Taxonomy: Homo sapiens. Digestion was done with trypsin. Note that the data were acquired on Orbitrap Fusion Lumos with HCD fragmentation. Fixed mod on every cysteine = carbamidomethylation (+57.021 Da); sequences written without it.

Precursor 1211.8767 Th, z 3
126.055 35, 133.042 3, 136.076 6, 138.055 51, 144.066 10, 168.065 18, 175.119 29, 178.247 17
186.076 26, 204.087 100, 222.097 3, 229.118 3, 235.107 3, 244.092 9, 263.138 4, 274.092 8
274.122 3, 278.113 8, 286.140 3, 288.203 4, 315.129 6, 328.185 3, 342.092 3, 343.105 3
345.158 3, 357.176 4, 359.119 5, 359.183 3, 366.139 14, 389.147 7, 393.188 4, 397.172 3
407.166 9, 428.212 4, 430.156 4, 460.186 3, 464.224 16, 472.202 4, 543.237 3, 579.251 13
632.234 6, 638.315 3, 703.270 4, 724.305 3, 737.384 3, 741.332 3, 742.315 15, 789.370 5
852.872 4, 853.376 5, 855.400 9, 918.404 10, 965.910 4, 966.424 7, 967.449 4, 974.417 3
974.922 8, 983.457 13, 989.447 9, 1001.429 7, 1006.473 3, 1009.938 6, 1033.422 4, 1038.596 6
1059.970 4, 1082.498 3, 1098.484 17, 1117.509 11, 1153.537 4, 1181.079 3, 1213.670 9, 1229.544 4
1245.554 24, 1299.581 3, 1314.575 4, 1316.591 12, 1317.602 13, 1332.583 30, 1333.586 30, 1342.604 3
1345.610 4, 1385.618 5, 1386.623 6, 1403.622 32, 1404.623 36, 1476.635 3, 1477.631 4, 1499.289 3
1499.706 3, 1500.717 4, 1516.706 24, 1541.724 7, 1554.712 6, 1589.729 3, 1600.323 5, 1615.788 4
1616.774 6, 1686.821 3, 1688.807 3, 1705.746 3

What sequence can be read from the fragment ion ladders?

The precursor has m/z 1211.8767 and charge 3+, which gives a neutral mass of 3632.608 Da.

Reading from the C-terminal end, the y series starts at water plus a proton (19.018):
y1 175.119: +156.101 = R
y 393.188: +218.069 = possibly A + M(+15.99), or M + S (order not shown)
y 464.224: +71.036 = A
y 579.251: +115.027 = D
y 742.315: +163.064 = Y
y 855.400: +113.085 = L/I
y 983.457: +128.057 = Q
y 1098.484: +115.027 = D
y 1332.583: +234.099 = possibly A + Y, or F + S, or H + P (order not shown)
y 1403.622: +71.039 = A
y 1516.706: +113.084 = L/I
y 1615.788: +99.082 = V
y 1686.821: +71.033 = A
Gap from the last y ion to MH+: 1946.79 = a stretch that the mass alone does not identify

In the b series, reading runs from the N-terminus and begins at a proton (1.007):
b2 278.113: +277.106 = possibly N + Y (order not shown)
b 789.370: +511.257 = a stretch that the mass alone does not identify
b 918.404: +129.034 = E
b 989.447: +71.043 = A
b 1117.509: +128.062 = Q
b 1245.554: +128.045 = Q
b 1316.591: +71.037 = A
b 1476.635: +160.044 = C(+57.02)
b 1589.729: +113.094 = L/I

From b 1589.729, y 1686.821 and the neutral mass: 358.07 = a stretch that the mass alone does not identify

The steps fix <277.106><511.257>EAQQACL<358.07>AVLA<234.099>DQLYDA<218.069>R, where a mass stands for residues that they leave open. Read L as L or I.

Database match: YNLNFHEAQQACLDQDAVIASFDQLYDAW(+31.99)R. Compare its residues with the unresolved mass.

277.106 Da is YN, whose residues add up to 277.106.
511.257 Da is LNFH, whose residues add up to 511.254.
358.07 Da is DQD, whose residues add up to 358.112.
234.099 Da is SF, whose residues add up to 234.100.
218.069 Da is W(+31.99), whose residues add up to 218.069.
Whole peptide: calculated 3632.627 Da, measured 3632.608.

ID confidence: very likely
Peak labels: {"1404.623": "y11 M+1", "1403.622": "y11", "1333.586": "y10 M+1", "1332.583": "y10", "175.119": "y1", "1516.706": "y12", "1245.554": "b10", "1098.484": "y8", "464.224": "y3", "742.315": "y5", "1317.602": "b11 M+1", "579.251": "y4", "983.457": "y7", "1316.591": "b11", "1117.509": "b9", "918.404": "b7", "989.447": "b8", "855.400": "y6", "278.113": "b2", "966.424": "y7-NH3", "1001.429": "b17-NH3^2", "389.147": "CLD internal", "136.076": "immonium Y", "1386.623": "y11-H2O M+1", "315.129": "QDA internal", "1009.938": "b17^2", "359.119": "DQD internal", "853.376": "b14^2 M+1", "1385.618": "y11-H2O", "789.370": "b6", "357.176": "LDQ internal", "393.188": "y2", "1314.575": "y10-H2O", "430.156": "DQDA internal", "472.202": "LDQD internal", "1477.631": "b12 M+1", "1615.788": "y13", "852.872": "b14^2", "965.910": "b16-NH3^2", "1476.635": "b12", "286.140": "DAV internal", "1686.821": "y14", "460.186": "ACLD internal", "1589.729": "b13", "974.417": "b16^2", "345.158": "ACL internal", "133.042": "immonium C(cam)", "724.305": "y5-H2O", "1299.581": "b11-NH3"}